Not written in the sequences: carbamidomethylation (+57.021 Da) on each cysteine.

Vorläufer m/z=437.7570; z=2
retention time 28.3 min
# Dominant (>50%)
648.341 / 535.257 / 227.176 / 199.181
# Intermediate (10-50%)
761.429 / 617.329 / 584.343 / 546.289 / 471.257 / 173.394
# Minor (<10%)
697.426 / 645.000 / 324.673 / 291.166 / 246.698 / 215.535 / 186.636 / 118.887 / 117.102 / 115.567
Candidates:
#1 ILLPM[+15.9949]SGK: good, 90%
#2 ILLP[+15.9949]MSGK: speculative, 5%
These differ only in where the modification sits.
PTMs: oxidation on M5
Calculated monoisotopic mass: 873.4994 Da
Precursor error: +0.1 ppm
Matched intensity: 79%
Cleavages seen: 4 of 7
Precursor neutral mass: 873.499 Da
Peptide ends: one end was not made by the enzyme
Residues the ladder does not order: P4-M5, S6-K8
Labelled peaks for the leading candidate: a2 at 199.18, b2 at 227.18, y3 at 291.17, y6^2+ at 324.67, y5-64 at 471.26, y5 at 535.26, b5 at 584.34, y6 at 648.34, y7-64 at 697.43, y7 at 761.43

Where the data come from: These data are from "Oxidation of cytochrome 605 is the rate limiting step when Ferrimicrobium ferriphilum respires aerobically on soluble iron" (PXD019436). Source species: Ferrimicrobium acidiphilum DSM 19497. Enzymatic digestion was performed using trypsin. Fragmentation: HCD; instrument: Orbitrap Fusion.